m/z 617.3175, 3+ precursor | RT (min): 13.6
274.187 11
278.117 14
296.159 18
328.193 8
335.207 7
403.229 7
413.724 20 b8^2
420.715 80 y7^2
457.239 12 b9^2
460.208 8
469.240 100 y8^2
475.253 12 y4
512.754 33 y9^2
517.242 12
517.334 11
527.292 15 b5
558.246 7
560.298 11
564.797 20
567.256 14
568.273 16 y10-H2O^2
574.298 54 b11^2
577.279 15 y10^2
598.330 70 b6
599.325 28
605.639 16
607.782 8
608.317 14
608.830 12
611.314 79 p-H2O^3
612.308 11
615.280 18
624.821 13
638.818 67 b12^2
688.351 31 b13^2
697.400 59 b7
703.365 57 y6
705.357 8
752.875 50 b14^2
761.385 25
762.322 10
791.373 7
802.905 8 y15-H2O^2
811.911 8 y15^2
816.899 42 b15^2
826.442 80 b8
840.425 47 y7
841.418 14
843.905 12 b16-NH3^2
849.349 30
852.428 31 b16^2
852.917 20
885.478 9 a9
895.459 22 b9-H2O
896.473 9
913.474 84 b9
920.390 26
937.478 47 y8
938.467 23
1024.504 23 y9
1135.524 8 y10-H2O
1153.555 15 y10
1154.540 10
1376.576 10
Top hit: ARGELAVESPHEVEQAK (near certain)
Mods: none; Calculated mass: 1848.9330 Da; Explained intensity: 72%; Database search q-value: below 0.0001; Protein match: FtsH ternary system domain-containing protein (MXAN_2899, Q1D8B3); Position in protein: 91-107; Taxon: Myxococcus xanthus; Precursor neutral mass: 1848.931 Da; Residues the ladder does not order: A1-R2, G3-L5

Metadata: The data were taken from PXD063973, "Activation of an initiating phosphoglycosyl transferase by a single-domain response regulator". Sample source (organism): Myxococcus xanthus DK 1622. Sample details: strain: DK1622 background; material: cells. Cleavage enzyme: trypsin. Instrument: Orbitrap Exploris 480; fragmentation: HCD.